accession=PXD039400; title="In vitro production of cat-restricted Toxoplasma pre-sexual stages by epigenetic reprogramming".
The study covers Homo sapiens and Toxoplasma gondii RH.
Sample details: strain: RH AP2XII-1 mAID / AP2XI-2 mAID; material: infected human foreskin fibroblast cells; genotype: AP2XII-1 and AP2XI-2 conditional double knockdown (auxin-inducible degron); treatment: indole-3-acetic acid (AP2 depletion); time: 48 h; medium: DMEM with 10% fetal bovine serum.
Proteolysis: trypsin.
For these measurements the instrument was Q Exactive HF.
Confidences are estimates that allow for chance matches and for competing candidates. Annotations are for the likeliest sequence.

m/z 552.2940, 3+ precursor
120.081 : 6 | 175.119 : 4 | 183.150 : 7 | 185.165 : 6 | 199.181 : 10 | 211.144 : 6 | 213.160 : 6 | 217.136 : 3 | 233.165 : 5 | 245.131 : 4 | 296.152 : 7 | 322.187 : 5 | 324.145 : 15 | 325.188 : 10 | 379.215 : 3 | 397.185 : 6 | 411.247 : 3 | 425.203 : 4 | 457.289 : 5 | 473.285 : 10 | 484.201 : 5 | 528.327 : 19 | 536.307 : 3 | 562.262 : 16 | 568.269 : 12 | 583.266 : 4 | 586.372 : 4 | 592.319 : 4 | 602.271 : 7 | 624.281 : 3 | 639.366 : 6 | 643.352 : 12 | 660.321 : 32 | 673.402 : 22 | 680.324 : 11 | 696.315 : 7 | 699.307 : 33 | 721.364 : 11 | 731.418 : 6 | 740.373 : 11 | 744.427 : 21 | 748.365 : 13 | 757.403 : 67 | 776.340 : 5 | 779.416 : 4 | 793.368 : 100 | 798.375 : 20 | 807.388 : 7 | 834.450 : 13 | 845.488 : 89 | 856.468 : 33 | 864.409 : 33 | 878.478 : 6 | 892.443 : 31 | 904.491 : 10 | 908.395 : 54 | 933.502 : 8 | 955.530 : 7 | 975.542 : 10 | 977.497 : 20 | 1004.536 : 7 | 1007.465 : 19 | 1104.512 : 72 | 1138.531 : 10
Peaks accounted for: 425.203 is y3 +YDK, 562.262 is y4 +H, 748.365 is y6 +SV, 908.395 is y7 +C[+57.0215], 1007.465 is y8 +V, 1104.512 is y9 +P, 199.181 is a2, 325.188 is internal PLN, 484.201 is internal C[+57.0215]SVH
Peptide matches:
1. LLPLNPVC[+57.0215]SVHYDK (confidence 90%)
Elemental formula: C75H119N19O21S | Calculated monoisotopic mass: 1653.8549 Da | Precursor error: +3.2 ppm | Observed mass: 1653.860 Da | Stretches of unproven order: L1-N5, S9-V10, Y12-K14
Probable co-eluting peptide: HWPFMVVNDAGRPK/3 at m/z 551.95, with 324.145 is b2, 457.289 is y4, 528.327 is y5, 568.269 is b4, 643.352 is y6, 699.307 is b5, 798.375 is b6, 856.468 is y8, 955.530 is y9